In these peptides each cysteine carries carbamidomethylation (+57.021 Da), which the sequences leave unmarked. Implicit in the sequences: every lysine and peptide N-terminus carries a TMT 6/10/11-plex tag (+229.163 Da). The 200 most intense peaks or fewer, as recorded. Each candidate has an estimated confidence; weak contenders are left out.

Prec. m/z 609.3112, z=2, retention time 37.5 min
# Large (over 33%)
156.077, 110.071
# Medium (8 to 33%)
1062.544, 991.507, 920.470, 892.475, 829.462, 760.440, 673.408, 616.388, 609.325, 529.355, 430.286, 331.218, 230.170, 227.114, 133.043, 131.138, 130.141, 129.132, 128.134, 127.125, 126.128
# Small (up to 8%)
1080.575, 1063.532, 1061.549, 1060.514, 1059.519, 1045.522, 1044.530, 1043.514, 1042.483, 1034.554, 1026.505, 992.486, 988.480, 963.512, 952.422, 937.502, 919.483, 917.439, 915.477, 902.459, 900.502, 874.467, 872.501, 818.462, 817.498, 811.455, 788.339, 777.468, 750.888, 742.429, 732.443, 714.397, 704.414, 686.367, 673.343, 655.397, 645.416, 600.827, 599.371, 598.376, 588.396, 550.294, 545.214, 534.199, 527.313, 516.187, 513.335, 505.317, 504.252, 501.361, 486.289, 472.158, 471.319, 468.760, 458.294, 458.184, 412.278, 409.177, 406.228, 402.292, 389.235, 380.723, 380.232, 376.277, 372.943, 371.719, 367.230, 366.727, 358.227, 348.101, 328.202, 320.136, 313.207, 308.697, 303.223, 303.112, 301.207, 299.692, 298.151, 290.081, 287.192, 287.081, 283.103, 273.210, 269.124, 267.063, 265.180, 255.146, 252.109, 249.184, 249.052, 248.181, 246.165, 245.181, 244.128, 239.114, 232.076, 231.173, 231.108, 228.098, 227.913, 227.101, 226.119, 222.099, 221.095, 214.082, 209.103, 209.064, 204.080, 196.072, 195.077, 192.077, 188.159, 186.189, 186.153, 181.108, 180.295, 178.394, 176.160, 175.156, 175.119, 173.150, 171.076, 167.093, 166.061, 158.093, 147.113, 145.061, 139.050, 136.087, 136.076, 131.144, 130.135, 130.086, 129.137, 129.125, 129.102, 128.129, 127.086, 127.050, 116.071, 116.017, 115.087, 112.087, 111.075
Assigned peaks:
m/z 156.077: y1
m/z 227.114: y2
m/z 298.151: y3
m/z 458.184: y4
m/z 545.214: y5
m/z 788.339: y8
m/z 331.218: b1
m/z 430.286: b2
m/z 529.355: b3
m/z 616.388: b4
m/z 673.408: b5
m/z 760.440: b6
m/z 920.470: b7
m/z 991.507: b8
m/z 1062.544: b9
m/z 209.103: y2-18
m/z 412.278: b2-18
m/z 598.376: b4-18
m/z 655.397: b5-18
m/z 742.429: b6-18
m/z 902.459: b7-18
m/z 1044.530: b9-18
m/z 303.223: a1
m/z 402.292: a2
m/z 501.361: a3
m/z 588.396: a4
m/z 645.416: a5
m/z 732.443: a6
m/z 892.475: a7
m/z 963.512: a8
m/z 1034.554: a9
m/z 127.050: internal SG-18
m/z 145.061: internal SG
m/z 204.080: internal CA-28
m/z 226.119: internal VSG-18
m/z 232.076: internal CA
m/z 244.128: internal VSG
m/z 303.112: internal CAA
m/z 110.071: H immonium
m/z 133.043: C(cam) immonium
m/z 230.170: intact tag
m/z 126.128: reporter
m/z 127.125: reporter
m/z 128.129: reporter
m/z 128.134: reporter
m/z 129.125: reporter
m/z 129.132: reporter
m/z 129.137: reporter
m/z 130.135: reporter
m/z 130.141: reporter
m/z 131.138: reporter
m/z 131.144: reporter
m/z 111.075: H immonium isotope
m/z 231.173: intact tag isotope
Leading candidate: TVVSGSCAAH (prob. 99%)
Protein's organism: Homo sapiens
Specificity: one end was not made by the enzyme
Order not fixed by the main ion series: none

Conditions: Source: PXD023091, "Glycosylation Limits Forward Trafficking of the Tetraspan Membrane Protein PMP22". Organism: Homo sapiens. Experimental condition: strain: HEK293; material: cell lysate; treatment: anti-myc co-immunoprecipitation (PMP22 bait); extract: anti-myc immunoprecipitate; method: TMT 6-plex, MudPIT LC-MS/MS. Peptides were produced with trypsin as the protease. Fragmentation mode: HCD.